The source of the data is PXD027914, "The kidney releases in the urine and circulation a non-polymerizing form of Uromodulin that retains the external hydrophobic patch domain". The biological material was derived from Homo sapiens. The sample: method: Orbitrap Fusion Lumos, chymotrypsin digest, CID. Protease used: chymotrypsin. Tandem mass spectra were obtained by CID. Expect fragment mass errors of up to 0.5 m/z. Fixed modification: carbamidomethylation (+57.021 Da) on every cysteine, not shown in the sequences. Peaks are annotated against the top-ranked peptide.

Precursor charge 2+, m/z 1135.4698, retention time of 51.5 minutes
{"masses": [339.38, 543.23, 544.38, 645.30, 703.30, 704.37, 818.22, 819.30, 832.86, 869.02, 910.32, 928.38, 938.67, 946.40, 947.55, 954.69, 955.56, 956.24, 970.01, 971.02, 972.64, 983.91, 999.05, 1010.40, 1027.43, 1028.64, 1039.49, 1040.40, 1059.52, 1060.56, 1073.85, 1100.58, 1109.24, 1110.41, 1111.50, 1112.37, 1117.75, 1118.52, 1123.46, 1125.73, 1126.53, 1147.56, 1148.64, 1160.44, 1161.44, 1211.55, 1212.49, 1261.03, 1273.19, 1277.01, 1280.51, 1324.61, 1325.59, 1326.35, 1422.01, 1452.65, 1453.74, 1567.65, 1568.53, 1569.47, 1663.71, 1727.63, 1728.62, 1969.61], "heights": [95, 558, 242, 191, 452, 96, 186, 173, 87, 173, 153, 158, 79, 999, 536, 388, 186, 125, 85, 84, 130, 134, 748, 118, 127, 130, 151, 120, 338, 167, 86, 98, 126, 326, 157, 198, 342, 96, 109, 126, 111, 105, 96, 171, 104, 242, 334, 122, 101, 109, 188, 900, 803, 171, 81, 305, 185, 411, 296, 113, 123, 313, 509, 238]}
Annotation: 543.23 -> y5 | 703.30 -> y6 +C | 818.22 -> y7 +D | 946.40 -> y8 +Q | 1059.52 -> y9 +L | 1160.44 -> y10 +T | 954.69 -> y17^2 | 910.32 -> b8 | 1039.49 -> b9 +E | 1110.41 -> b10 +A | 1211.55 -> b11 +T | 1324.61 -> b12 +L | 1452.65 -> b13 +Q | 1567.65 -> b14 +D | 1727.63 -> b15 +C | 928.38 -> y8-18 | 544.38 -> y5 isotope | 704.37 -> y6 isotope | 947.55 -> y8 isotope | 1040.40 -> b9 isotope | 1060.56 -> y9 isotope | 1111.50 -> b10 isotope | 1161.44 -> y10 isotope | 1325.59 -> b12 isotope | 1453.74 -> b13 isotope | 1568.53 -> b14 isotope
Rank 1: SQM[Oxidation]SCSGREATLQDCPSGPW
How sure: 0.99
Share of listed intensity explained: 58%
Bonds covered: 9 of 19
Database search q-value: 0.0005
Protein's organism: Homo sapiens
Residues the ladder does not order: S1-M3, S4-R8, P16-W20